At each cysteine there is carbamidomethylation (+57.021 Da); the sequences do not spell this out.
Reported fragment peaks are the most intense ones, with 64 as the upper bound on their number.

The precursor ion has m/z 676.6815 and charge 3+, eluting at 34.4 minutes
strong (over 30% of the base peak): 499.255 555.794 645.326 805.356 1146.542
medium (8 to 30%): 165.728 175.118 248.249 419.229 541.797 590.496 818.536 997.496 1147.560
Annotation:
* 175.118 = y1
* 645.326 = y6
* 805.356 = y7
* 1146.542 = y10
* 997.496 = b9
* 499.255 = b9(2+)
* 555.794 = b10(2+)
Assignment: RPDKSNAIDLLCSGQTPR
Confidence: 90%
Alternative assignments: n/a
Mods: only the fixed ones; Precursor mass error: +0.4 ppm; Share of listed intensity explained: 64%; Cleavages seen: 6 of 17; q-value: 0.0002; Protein's organism: Aspergillus brasiliensis; Precursor neutral mass: 2027.023 Da

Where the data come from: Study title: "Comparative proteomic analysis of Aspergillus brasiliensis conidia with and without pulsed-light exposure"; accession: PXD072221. Species of origin: Aspergillus brasiliensis CBS 101740. Conditions of this sample: strain: CBS 101740; material: conidia; treatment: pulsed light; dose: 1.24 J/cm2. Enzyme used for proteolysis: trypsin. Instrument for these spectra: Q Exactive HF.